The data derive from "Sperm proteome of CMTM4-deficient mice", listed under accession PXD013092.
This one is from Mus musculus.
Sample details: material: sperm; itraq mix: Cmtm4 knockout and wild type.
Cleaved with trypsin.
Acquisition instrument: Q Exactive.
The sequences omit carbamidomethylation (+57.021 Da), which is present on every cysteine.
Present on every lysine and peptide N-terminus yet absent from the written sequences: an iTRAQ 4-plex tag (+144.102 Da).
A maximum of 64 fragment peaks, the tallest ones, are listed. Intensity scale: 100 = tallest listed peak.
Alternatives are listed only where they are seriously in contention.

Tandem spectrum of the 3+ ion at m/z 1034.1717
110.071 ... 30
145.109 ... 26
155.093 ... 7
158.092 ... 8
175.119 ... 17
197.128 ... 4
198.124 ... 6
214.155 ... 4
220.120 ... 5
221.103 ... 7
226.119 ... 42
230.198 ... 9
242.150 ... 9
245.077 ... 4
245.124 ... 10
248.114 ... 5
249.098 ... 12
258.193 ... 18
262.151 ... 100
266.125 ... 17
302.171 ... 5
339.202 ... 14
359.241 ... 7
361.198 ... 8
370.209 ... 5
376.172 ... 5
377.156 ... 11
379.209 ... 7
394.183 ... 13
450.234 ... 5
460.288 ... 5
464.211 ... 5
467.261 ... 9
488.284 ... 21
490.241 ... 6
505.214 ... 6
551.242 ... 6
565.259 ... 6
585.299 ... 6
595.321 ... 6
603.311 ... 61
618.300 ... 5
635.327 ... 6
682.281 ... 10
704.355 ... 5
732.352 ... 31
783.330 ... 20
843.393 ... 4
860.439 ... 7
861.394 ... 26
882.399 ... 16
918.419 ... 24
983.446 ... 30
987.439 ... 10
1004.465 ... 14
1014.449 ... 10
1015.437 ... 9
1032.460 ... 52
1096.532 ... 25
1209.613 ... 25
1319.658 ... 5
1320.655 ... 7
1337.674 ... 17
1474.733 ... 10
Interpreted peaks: 175.119: y1, 262.151: y2, 464.211: y4, 551.242: y5, 682.281: y6, 783.330: y7, 882.399: y8, 983.446: y9, 1096.532: y10, 1209.613: y11, 1337.674: y12, 1474.733: y13, 258.193: b1, 359.241: b2, 488.284: b3, 603.311: b4, 732.352: b5, 861.394: b6, 918.419: b7, 1032.460: b8, 158.092: y1-17, 245.124: y2-17, 1319.658: y12-18, 1320.655: y12-17, 585.299: b4-18, 843.393: b6-18, 1014.449: b8-18, 1015.437: b8-17, 230.198: a1, 460.288: a3, 704.355: a5, 1004.465: a8, 198.124: PQ-28 internal, 214.155: QL-28 internal, 226.119: PQ internal, 242.150: QL internal, 245.077: ED internal, 266.125: QH internal, 302.171: TVT internal, 339.202: PQL internal, 370.209: QLQ internal, 379.209: HQL internal, 394.183: QQH internal, 467.261: PQLQ internal, 595.321: PQLQQ internal, 110.071: imm H, 145.109: intact tag
Assignment: LTEDEEGNPQLQQHQLITVTMSSDSR, probability 0.99
PTMs: only the fixed ones
Monoisotopic mass: 3099.4901 Da
From protein: Pyruvate dehydrogenase protein X component, mitochondrial (Pdhx, Q8BKZ9)
Location: 451-476
Protein's organism: Mus musculus
Observed mass: 3099.493 Da
Order not shown by the fragments: P9-Q13, S23-D24